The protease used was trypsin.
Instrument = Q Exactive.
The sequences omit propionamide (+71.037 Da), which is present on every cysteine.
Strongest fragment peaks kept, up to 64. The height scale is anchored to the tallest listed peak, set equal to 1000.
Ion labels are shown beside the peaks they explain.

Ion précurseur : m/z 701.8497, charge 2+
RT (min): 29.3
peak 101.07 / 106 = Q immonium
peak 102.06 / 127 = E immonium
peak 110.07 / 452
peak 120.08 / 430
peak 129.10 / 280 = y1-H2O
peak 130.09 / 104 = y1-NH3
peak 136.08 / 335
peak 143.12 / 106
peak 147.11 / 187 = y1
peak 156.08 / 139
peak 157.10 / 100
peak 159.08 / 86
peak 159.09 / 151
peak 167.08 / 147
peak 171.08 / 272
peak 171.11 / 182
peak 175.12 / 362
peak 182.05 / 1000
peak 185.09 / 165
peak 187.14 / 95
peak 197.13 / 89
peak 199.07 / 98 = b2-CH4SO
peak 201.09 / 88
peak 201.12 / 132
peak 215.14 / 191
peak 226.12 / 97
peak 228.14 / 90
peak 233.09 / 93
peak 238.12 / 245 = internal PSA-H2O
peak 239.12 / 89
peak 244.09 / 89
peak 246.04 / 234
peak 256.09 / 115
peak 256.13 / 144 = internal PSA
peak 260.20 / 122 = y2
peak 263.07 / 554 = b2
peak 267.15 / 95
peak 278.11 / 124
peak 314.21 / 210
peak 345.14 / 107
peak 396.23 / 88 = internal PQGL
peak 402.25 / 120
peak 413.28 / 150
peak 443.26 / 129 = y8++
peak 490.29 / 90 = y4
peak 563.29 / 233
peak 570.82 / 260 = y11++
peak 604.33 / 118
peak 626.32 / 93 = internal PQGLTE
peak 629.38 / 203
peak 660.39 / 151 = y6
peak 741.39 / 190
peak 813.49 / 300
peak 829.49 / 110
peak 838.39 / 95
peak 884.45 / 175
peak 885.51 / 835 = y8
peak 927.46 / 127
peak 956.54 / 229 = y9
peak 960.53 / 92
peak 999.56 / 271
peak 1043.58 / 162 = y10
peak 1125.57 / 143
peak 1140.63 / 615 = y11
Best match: DM(ox)PSAPQGLTELK
Chance of being right: 0.99
Other possibilities: -
Mods: oxidation on M2 | Molecular formula: C59H99N15O22S | Monoisotopic mass: 1401.6810 Da | Precursor mass error: +2.8 ppm | Explained intensity: 36% | Bonds covered: 8 of 12 | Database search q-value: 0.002 | Neutral mass: 1401.685 Da